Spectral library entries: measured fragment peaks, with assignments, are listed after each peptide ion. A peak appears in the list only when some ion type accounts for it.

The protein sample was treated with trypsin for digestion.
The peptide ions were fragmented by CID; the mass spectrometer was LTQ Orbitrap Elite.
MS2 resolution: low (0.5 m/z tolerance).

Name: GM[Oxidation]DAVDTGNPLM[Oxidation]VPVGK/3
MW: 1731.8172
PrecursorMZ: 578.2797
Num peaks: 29
391.18 9 b4
400.25 20 y4
428.78 100 y8^2
430.35 11 b9-H2O^2
485.80 13 y9^2
487.73 13 b10^2
490.24 24 b5
499.32 17 y5
500.46 6 y5 iso1
514.34 11 y10^2
535.52 9 b11-H2O^2
544.29 7 b11^2
564.88 18 y11^2
605.27 15 b6
617.81 13 b12^2
622.29 34 y12^2
646.40 54 y6
658.30 6 b13-H2O^2
671.94 17 y13^2
706.38 8 b7
759.54 15 y7
765.24 15 y15^2 or b15^2
856.55 38 y8
857.51 6 y8 iso1
859.37 11 b9-H2O
860.41 6 b9-H2O iso1
877.41 32 b9
878.34 10 b9 iso1
974.47 6 b10
Conf.: 99%

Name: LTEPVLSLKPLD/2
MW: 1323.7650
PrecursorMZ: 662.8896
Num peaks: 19
197.05 6 b2-H2O
326.13 14 b3-H2O or y3-H2O
344.14 26 y3 or b3
393.25 8 y7^2
472.26 28 y4
491.37 21 y9^2 or b9^2
555.85 13 y10^2
585.45 12 y5
635.45 18 b6-H2O
672.47 20 y6
673.45 8 y6 iso1
722.59 6 b7-H2O
740.58 9 b7
785.55 21 y7
835.38 11 b8-H2O
853.48 21 b8
981.61 100 y9
982.63 8 y9 iso1
1110.61 18 y10
Conf.: 99%

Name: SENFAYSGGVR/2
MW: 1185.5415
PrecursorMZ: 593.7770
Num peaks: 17
331.21 14 b3 or y3
388.31 20 y4
450.15 12 a4
460.28 7 b4-H2O
475.28 52 y5
478.20 22 b4
485.80 21 y9^2
531.35 13 b5-H2O
549.35 24 b5
584.58 67 parent-H2O^2
638.37 93 y6
694.43 8 b6-H2O
709.42 100 y7
712.34 18 b6
799.40 6 b7
856.41 31 y8 or b8
970.44 42 y9
Conf.: 99%

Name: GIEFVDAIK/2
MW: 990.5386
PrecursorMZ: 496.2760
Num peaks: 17
143.07 7 a2
170.99 15 b2
260.20 4 y2
300.12 9 b3
331.22 4 y3
411.13 21 y7^2
446.23 24 y4
447.23 8 b4
487.07 39 parent-H2O^2
545.42 18 y5
546.31 9 b5
547.27 3 b5 iso1
692.36 57 y6
732.44 2 b7
803.41 5 y7-H2O
821.43 100 y7
845.35 14 b8
Conf.: 99%

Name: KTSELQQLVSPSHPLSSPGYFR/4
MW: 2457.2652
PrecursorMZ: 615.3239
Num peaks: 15
464.92 11 b8^2
514.48 15 b9^2
541.27 4 b5-H2O
559.41 8 b5
580.98 15 y10^2
597.44 11 b11-H2O^2
606.12 25 b11^2
672.96 29 y12^2
687.38 6 b6
716.50 94 y13^2
766.06 100 y14^2
815.36 11 b7
822.51 21 y15^2
886.65 8 y16^2
928.48 5 b8
Conf.: 99%